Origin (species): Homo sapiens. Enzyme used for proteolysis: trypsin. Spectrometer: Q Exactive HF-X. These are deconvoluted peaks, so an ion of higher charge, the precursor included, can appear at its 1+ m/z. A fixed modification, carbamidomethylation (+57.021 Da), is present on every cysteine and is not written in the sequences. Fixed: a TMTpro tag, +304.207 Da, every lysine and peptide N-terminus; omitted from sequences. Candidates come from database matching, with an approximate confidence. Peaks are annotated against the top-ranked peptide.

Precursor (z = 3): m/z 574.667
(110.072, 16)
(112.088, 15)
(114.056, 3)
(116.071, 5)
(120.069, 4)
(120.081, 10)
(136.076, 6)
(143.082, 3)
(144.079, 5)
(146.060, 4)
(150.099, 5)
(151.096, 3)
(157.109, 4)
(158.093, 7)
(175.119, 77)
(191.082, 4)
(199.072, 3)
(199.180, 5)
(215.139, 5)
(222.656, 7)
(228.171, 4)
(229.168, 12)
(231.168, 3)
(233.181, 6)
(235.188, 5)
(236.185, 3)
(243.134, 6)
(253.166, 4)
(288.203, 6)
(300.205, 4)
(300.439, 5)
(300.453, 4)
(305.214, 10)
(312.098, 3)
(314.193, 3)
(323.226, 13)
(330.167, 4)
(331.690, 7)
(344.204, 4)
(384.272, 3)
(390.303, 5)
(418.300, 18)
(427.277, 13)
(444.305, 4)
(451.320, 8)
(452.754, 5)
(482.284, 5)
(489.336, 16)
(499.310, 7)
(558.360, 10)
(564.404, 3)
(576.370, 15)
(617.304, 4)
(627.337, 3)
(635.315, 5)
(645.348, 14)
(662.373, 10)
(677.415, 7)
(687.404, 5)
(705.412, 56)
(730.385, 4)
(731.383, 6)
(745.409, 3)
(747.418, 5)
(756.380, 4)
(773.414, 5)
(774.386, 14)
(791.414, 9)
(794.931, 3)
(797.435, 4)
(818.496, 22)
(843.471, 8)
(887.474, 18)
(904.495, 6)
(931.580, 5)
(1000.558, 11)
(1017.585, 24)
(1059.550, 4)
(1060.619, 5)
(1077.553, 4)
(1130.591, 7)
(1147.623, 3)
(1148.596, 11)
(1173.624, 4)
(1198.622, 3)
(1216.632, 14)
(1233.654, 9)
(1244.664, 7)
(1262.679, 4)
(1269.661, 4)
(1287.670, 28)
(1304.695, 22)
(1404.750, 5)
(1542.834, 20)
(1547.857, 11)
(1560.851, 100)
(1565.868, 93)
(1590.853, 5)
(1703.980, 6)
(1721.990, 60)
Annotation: [(112.088, "imm R-17"), (157.109, "y1-18"), (158.093, "y1-17"), (175.119, "y1"), (215.139, "int(EL-28)"), (222.656, "y3^2"), (243.134, "int(EL)"), (305.214, "cleaved tag"), (314.193, "y2-17"), (330.167, "int(SEL)"), (331.690, "y4^2"), (390.303, "a1"), (418.300, "b1"), (427.277, "y3-17"), (444.305, "y3"), (452.754, "y6^2"), (489.336, "b2"), (558.360, "b3-18"), (576.370, "b3"), (617.304, "int(EW(+31.99)IR)"), (645.348, "y4-17"), (662.373, "y4"), (677.415, "a4"), (687.404, "b4-18"), (705.412, "b4"), (773.414, "y5-18"), (774.386, "y5-17"), (791.414, "y5"), (818.496, "b5"), (887.474, "y6-17"), (904.495, "y6"), (931.580, "b6"), (1000.558, "y7-17"), (1017.585, "y7"), (1060.619, "b7"), (1216.632, "y9-17"), (1233.654, "y9"), (1287.670, "y10-17"), (1304.695, "y10"), (1721.990, "precursor")]
Potential peptides:
* LASELLEW(+31.99)IRR (confidence 90%)
Mods: dioxidation on W8
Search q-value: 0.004
Neutral mass: 1720.979 Da